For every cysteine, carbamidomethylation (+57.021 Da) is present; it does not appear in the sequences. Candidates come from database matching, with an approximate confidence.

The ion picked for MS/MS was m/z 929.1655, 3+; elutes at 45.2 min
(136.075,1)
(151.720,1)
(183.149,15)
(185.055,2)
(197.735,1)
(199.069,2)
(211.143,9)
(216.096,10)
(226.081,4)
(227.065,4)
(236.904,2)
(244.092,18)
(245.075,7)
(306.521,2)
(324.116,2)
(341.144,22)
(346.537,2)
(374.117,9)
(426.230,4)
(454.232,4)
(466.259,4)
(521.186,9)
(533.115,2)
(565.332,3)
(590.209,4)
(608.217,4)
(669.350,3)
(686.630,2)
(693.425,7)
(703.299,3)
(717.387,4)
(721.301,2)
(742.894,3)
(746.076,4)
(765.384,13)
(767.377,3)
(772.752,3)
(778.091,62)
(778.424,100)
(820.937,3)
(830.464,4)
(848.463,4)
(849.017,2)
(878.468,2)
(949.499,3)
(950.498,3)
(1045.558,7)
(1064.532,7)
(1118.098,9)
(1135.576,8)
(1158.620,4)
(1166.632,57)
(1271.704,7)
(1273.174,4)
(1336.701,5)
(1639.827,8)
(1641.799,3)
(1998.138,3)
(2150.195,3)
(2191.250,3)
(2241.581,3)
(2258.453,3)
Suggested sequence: NEPIPPSALVKPNANDAQVLMWRPK [90%]
Modifications: none | Chemical formula: C125H201N35O35S | Monoisotopic mass: 2784.4745 Da | Precursor error: +0.1 ppm | Share of listed intensity explained: 31% | Bond coverage: 7 of 24 | Protein match: Protein FAM78A (FAM78A, Q5JUQ0) | Protein positions: 246-270 | Species: Homo sapiens | Order not fixed by the main ion series: N1-E2, P6-K11, P12-V19, M21-K25
What each peak is: 717.387 = y5, 830.464 = y6, 1639.827 = y14, 1118.098 = y20++, 1166.632 = y21++, 1271.704 = y23++, 244.092 = b2, 341.144 = b3, 454.232 = b4, 226.081 = b2-H2O, 227.065 = b2-NH3, 324.116 = b3-NH3, 216.096 = a2, 426.230 = a4, 565.332 = internal PPSALV

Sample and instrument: Derived from Homo sapiens. Digestion enzyme: trypsin. The data were collected using HCD fragmentation.